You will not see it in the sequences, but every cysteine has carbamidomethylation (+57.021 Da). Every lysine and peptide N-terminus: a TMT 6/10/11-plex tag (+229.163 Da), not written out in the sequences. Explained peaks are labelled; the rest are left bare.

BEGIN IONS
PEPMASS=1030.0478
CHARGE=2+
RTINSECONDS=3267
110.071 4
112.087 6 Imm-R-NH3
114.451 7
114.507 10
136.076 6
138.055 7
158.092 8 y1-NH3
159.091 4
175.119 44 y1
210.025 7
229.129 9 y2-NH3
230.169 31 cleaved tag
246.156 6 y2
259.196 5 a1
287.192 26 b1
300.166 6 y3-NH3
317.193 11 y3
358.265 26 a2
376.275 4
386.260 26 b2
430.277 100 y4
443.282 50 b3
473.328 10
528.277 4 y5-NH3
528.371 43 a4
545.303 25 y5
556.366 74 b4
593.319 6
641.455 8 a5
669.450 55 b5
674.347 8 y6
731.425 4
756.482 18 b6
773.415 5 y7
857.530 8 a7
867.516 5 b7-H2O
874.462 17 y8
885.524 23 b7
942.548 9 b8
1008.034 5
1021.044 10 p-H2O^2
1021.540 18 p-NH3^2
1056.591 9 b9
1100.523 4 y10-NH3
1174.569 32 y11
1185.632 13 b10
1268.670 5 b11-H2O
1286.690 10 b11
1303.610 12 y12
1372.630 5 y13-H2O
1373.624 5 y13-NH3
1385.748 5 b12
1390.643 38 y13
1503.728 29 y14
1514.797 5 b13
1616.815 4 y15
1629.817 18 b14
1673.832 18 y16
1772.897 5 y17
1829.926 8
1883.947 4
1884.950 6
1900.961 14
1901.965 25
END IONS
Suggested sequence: GVGIISEGNETVEDIAAR (0.99)
Modified residues: only the fixed ones; Molecular formula: C84[13C]4H148N23[15N]O32; Monoisotopic mass: 2058.0796 Da; Share of listed intensity explained: 87%; Backbone bonds with an ion: 17 of 17; Observed mass: 2058.081 Da

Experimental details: This sample is of Mus musculus origin. Recorded for this sample: strain: C57BL/6N; sex: male and female mixed in TMT set. The sample was digested using trypsin. These are HCD spectra acquired on Orbitrap Exploris 240.